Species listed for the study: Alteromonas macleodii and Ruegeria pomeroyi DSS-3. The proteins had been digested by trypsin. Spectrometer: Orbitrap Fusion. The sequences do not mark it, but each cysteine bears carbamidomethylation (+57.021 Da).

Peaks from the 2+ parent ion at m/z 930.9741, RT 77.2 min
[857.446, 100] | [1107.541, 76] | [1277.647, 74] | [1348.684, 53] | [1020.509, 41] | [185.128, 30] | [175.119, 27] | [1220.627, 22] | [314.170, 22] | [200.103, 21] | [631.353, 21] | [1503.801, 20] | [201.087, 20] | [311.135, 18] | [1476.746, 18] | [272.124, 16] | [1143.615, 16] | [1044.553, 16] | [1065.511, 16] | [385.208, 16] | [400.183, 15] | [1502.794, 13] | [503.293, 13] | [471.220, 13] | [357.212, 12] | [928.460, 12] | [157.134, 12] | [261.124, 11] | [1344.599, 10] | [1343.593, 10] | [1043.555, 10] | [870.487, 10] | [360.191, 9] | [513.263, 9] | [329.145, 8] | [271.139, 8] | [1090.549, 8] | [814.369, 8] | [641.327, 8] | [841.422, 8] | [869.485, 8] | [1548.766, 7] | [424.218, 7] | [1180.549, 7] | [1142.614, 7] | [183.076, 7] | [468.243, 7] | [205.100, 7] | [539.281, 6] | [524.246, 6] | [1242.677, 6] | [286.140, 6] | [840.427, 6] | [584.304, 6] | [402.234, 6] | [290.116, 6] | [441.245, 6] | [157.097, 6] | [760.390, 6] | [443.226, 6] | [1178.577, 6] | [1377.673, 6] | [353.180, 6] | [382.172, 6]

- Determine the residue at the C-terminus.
  Arginine, written R.

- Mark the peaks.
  {"175.119": "y1", "503.293": "y5", "631.353": "y7", "760.390": "y8", "857.446": "y9", "1020.509": "y10", "1107.541": "y11", "1220.627": "y12", "1277.647": "y13", "1348.684": "y14", "1476.746": "y15", "185.128": "b2", "314.170": "b3", "385.208": "b4", "513.263": "b5", "584.304": "b6", "641.327": "b7", "840.427": "y9-NH3", "157.134": "a2", "357.212": "a4", "183.076": "internal-AE-H2O", "200.103": "internal-AQ", "201.087": "internal-AE", "261.124": "internal-YP", "271.139": "internal-AQA", "272.124": "internal-AEA", "311.135": "internal-EAQ-H2O", "329.145": "internal-EAQ", "400.183": "internal-AEAQ"}

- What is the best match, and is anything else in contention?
  #1 IAEAQAGLSYPEGAGSAIR [very strong]